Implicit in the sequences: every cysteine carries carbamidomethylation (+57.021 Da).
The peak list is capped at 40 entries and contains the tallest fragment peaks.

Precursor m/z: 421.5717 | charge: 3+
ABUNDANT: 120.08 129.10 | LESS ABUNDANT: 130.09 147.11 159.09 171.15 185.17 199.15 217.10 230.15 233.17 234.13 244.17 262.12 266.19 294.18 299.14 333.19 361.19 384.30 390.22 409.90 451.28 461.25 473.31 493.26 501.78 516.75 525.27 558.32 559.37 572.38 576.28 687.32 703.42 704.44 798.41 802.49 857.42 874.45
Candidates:
1. FLKGLQDAGWK | firm
Calculated mass: 1261.6819 Da
Mass error: +9.0 ppm
Share of listed intensity explained: 56%
Backbone bonds with an ion: 9 of 10
Organism: Homo sapiens
Precursor neutral mass: 1261.693 Da
Order not shown by the fragments: G4-L5
Labelled peaks: {"imm(F)": 120.08, "y1-H2O": 129.10, "y1-NH3": 130.09, "y1": 147.11, "imm(W)": 159.09, "a2": 233.17, "y2": 333.19, "y3": 390.22, "y4": 461.25, "y9-NH3 2+": 493.26, "y9 2+": 501.78, "y10 2+": 558.32, "b5": 559.37, "y5": 576.28, "y6-NH3": 687.32, "y8-NH3": 857.42, "y8": 874.45}

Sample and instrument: Sample organism: Homo sapiens. Protease: trypsin. Which fragmentation method? HCD.